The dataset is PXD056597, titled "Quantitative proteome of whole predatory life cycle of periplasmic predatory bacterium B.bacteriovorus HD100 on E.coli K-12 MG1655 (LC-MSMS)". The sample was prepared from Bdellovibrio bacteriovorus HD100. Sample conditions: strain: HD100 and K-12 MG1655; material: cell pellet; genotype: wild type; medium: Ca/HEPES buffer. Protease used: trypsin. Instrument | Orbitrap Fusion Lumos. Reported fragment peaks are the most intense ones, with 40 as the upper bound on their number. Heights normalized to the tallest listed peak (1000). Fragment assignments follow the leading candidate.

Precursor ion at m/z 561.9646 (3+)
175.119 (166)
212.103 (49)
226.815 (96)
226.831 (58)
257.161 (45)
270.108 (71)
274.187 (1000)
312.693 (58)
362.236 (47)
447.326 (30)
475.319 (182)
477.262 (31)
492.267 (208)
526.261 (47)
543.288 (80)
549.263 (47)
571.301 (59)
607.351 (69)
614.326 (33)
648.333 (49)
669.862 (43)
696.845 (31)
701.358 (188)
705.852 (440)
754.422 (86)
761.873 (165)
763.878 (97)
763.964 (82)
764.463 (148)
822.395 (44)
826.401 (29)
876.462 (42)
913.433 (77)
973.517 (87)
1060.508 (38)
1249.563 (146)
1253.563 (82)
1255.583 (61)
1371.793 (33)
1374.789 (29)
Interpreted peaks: 175.119 y(1); 274.187 y(2); 543.288 y(5); 614.326 y(6); 701.358 y(7); 913.433 y(9); 1060.508 y(10); 312.693 b(2)++; 492.267 b(5)++; 571.301 b(7)++; 648.333 b(9)++; 705.852 b(10)++; 257.161 y(2)-NH3; 526.261 y(5)-NH3; 607.351 b(2)-NH3; 754.422 b(3)-NH3; 696.845 b(10)-H2O++; 270.108 internal PGD
Proposed sequence: [TMTpro]-YRFPDSAPGDVR [firm]
PTMs: a TMTpro tag on the N-terminus
Elemental formula: C69[13C]7H115N19[15N]2O22
Theoretical neutral mass: 1682.8701 Da
Explained intensity: 63%
Backbone bonds with an ion: 8 of 11
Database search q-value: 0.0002
Observed mass: 1682.872 Da